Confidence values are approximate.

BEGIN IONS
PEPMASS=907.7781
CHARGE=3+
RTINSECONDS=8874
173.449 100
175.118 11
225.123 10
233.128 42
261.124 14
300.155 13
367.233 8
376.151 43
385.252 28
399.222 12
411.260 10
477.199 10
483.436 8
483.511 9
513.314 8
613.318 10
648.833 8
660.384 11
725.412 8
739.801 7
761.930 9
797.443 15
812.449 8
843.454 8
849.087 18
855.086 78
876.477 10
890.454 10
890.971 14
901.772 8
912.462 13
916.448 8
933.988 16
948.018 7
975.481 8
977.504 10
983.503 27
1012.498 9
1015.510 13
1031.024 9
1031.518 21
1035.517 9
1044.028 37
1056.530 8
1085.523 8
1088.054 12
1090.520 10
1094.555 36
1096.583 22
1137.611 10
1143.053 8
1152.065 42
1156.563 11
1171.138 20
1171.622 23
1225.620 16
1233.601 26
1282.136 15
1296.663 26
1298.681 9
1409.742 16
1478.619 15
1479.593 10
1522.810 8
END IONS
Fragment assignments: 175.118 [y1 +R]; 385.252 [y3 +PI]; 513.314 [y4 +Q]; 660.384 [y5 +F]; 797.443 [y6 +H]; 399.222 [y6^2]; 912.462 [y7 +D]; 983.503 [y8 +A]; 1096.583 [y9 +I]; 1225.620 [y10 +E]; 613.318 [y10^2]; 1296.663 [y11 +A]; 648.833 [y11^2]; 1409.742 [y12 +L]; 1522.810 [y13 +L]; 761.930 [y13^2]; 812.449 [y14^2 +T]; 876.477 [y15^2 +Q]; 933.988 [y16^2 +D]; 1015.510 [y17^2 +Y]; 1044.028 [y18^2 +G]; 1094.555 [y19^2 +T]; 1152.065 [y20^2 +D]; 1233.601 [y21^2 +Y]; 1282.136 [y22^2 +P]; 855.086 [y22^3]; 1035.517 [y18-NH3^2]; 1143.053 [y20-H2O^2]; 901.772 [precursor-H2O^3]; 233.128 [internal-PY-CO]; 261.124 [internal-PY]; 300.155 [internal-IAD]; 376.151 [internal-PYD]; 477.199 [internal-TPYD]
Candidate sequences: {"GTPYDTGYDQTLLAEIADHFQPIR": "firm, 99%"}
Modified residues: none; Calculated monoisotopic mass: 2720.3082 Da; Matched intensity: 62%; Bonds covered: 21 of 23

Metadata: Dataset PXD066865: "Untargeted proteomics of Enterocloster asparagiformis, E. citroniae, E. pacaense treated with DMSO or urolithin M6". Sample conditions: material: cell lysate; treatment: vehicle (DMSO); time: 4 h. Protein digestion was performed with trypsin. Measured on Orbitrap Fusion.